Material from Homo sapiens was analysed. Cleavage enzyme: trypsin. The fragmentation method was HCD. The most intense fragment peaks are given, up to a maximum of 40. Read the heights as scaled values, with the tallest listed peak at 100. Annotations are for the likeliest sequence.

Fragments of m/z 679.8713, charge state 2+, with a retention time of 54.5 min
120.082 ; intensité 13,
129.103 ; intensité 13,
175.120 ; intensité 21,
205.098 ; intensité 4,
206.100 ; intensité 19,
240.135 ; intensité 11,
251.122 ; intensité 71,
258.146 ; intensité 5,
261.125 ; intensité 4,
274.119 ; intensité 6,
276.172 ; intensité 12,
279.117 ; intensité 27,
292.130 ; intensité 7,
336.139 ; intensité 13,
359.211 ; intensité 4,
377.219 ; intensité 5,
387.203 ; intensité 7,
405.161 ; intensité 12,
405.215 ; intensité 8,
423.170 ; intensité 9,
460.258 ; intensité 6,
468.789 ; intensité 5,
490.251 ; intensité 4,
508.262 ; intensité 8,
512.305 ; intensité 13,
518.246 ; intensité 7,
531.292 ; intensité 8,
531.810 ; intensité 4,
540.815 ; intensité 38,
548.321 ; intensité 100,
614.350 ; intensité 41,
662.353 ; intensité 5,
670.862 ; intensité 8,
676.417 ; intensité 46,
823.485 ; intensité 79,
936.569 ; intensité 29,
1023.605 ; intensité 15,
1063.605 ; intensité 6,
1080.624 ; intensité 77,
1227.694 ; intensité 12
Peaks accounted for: 175.120 y1 +R, 548.321 y4 +PYI, 676.417 y5 +K, 823.485 y6 +F, 936.569 y7 +L, 468.789 y7^2+, 1023.605 y8 +S, 512.305 y8^2+, 1080.624 y9 +G, 540.815 y9^2+, 1227.694 y10 +F, 614.350 y10^2+, 279.117 b2 +MF, 336.139 b3 +G, 423.170 b4 +S, 531.292 y4-NH3, 1063.605 y9-NH3, 531.810 y9-H2O^2+, 405.161 b4-H2O, 518.246 b5-H2O, 251.122 a2, 670.862 parent-H2O^2+, 205.098 int FG, 240.135 int GSL-H2O, 258.146 int GSL, 261.125 int PY, 274.119 int FGS-H2O, 276.172 int FK, 292.130 int FGS, 405.215 int FGSL, 120.082 imm F
Suggested sequence: MFGSLFKPYIR (confidence 99%)
Mods: none; Error: +4.7 ppm; Explained intensity: 91%; Backbone bonds with an ion: 8 of 10; Protein: Pleckstrin homology domain-containing family G member 5 (PLEKHG5, O94827); Neutral mass: 1357.728 Da; Stretches of unproven order: P8-I10